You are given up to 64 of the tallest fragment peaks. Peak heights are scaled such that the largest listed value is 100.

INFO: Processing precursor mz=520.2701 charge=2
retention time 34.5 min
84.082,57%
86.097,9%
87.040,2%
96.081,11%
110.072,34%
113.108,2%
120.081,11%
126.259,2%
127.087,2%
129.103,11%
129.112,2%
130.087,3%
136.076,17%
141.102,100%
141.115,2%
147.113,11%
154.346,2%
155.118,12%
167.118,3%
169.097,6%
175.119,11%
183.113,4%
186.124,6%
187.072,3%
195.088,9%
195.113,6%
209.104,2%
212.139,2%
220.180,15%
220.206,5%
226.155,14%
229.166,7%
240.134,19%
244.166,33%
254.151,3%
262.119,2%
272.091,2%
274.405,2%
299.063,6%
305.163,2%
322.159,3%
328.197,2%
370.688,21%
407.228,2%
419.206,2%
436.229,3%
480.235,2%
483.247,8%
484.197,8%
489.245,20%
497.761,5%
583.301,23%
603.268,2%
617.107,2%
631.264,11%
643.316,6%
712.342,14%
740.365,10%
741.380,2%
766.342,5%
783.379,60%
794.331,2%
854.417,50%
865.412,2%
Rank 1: K[Carbamidomethyl]AAEFNFR
Probability correct: 0.80
Alternative assignments: [Carbamidomethyl]-KAAEFNFR, 0.10
Localization is not certain.
Peak assignments (best match):
immonium F: 120.081
immonium R: 129.112
y(1): 175.119
a(2): 229.166
b(2)-NH3: 240.134
y(2)-NH3: 305.163
b(3): 328.197
y(3)-NH3: 419.206
y(3): 436.229
y(4): 583.301
y(5): 712.342
y(6)-NH3: 766.342
y(6): 783.379
y(7): 854.417
b(7): 865.412

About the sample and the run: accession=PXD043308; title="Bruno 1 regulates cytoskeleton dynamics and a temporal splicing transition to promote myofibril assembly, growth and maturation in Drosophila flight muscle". This one is from Drosophila melanogaster. Sample conditions: material: flight muscle. Peptides were generated by digestion with trypsin. Instrument = Q Exactive HF; fragmentation = HCD.